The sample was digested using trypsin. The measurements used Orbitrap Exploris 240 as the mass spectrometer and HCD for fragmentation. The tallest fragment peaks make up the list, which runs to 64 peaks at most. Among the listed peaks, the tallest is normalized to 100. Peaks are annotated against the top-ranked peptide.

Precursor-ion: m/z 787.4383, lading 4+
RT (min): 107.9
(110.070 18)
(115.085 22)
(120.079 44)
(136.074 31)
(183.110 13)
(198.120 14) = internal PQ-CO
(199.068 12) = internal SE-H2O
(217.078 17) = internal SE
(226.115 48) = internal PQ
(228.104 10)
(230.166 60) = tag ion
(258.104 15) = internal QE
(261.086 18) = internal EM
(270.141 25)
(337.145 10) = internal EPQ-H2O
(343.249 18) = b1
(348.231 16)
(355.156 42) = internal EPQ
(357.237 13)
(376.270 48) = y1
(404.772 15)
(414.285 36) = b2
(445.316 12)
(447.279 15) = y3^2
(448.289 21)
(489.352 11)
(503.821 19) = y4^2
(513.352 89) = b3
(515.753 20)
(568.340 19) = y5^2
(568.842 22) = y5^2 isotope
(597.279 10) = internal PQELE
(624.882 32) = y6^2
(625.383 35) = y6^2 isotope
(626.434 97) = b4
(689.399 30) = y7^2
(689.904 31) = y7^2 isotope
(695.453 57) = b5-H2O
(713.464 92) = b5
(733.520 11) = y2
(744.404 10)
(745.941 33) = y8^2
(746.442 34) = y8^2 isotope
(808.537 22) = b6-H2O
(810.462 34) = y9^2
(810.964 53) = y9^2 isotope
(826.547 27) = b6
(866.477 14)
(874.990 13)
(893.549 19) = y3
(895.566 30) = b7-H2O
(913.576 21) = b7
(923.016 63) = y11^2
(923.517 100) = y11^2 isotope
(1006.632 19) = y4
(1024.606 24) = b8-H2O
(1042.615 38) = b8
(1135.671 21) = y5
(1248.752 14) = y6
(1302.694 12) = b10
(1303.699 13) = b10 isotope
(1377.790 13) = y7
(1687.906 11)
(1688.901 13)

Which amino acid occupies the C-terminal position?
It is lysine (K).

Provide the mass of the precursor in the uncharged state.
Multiplying (m/z − 1.00728) by 4 gives a neutral mass of 3145.724 Da.

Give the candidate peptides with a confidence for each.
(tmt)-IAVLSLSEMEPQELELELC(cam)K(tmt)K(tmt) (0.99)

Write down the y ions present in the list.
y1, y2, y3, y4, y5, y6, y7, y8, y9 and y11.

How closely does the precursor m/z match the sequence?
That is an error of -11.0 ppm, since the calculated m/z is 787.4470.

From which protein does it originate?
Phosphatidylinositide phosphatase SAC2 (Inpp5f, Q8CDA1), residues 89 to 109 (other genes whose proteins hold it: 1).